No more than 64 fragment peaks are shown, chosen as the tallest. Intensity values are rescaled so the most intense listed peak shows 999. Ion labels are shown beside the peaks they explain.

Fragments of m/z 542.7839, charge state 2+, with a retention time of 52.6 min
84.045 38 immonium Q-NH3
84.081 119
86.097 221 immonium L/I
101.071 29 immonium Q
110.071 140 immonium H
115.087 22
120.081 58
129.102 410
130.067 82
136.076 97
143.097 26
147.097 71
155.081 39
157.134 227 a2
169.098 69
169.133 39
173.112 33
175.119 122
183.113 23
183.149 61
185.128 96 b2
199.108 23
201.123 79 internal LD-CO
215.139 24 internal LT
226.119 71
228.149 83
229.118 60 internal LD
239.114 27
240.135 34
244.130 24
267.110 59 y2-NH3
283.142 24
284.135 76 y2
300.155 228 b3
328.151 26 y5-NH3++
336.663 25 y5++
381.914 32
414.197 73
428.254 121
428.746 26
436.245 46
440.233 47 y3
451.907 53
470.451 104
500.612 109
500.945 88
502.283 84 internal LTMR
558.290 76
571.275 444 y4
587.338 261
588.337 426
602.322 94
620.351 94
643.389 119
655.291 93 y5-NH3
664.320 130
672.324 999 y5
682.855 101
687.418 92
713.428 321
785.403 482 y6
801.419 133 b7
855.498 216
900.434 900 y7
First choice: ALDLTMRHQ [99%]
Precursor mass error: +3.4 ppm | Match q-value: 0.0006 | Taxon: Mus musculus | Neutral mass: 1083.553 Da | Cleavage: one end was not made by the enzyme

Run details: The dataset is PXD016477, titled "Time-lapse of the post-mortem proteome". The sample was taken from Mus musculus. The sample: strain: CBB6F1; material: mandible (dentary); genotype: wild type; treatment: post-mortem at 21 °C; time: 24 h post-mortem. The proteins had been digested by trypsin. MS/MS acquired on Q Exactive.